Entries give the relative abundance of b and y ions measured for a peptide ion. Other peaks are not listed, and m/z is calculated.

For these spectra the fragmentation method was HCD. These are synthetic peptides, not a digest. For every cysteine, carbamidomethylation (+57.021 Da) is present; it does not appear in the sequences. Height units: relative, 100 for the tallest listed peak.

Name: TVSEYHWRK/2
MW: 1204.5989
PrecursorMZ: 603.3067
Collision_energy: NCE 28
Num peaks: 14
147.113 13 y(1)
201.123 27 b(2)
288.155 6 b(3)
303.214 6 y(2)
417.198 6 b(4)
459.733 8 y(6)^2
489.293 15 y(3)
503.249 70 y(7)^2
530.254 8 b(8)^2
552.783 11 y(8)^2
626.352 15 y(4)
789.415 24 y(5)
918.458 13 y(6)
1005.490 100 y(7)

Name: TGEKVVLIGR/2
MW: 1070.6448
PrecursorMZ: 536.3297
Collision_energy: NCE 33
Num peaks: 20
159.076 16 b(2)
175.119 12 y(1)
232.140 11 y(2)
258.145 4 b(5)^2
288.119 12 b(3)
345.224 14 y(3)
392.774 15 y(7)^2
416.214 10 b(4)
457.295 4 y(8)^2
458.309 34 y(4)
485.806 12 y(9)^2
515.282 25 b(5)
557.377 100 y(5)
614.351 6 b(6)
656.445 96 y(6)
727.435 5 b(7)
784.540 26 y(7)
840.519 1 b(8)
913.583 7 y(8)
970.604 3 y(9)

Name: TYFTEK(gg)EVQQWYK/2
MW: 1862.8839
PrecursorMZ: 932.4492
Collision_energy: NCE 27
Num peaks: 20
147.113 23 y(1)
265.118 74 b(2)
310.176 43 y(2)
412.187 27 b(3)
496.255 34 y(3)
513.234 9 b(4)
611.814 9 y(8)^2
676.336 10 y(9)^2
726.859 30 y(10)^2
752.373 43 y(5)
800.394 100 y(11)^2
851.441 36 y(6)
881.925 20 y(12)^2
884.415 16 b(6)
980.484 70 y(7)
1222.621 52 y(8)
1240.584 14 b(9)
1351.664 45 y(9)
1452.712 53 y(10)
1599.780 25 y(11)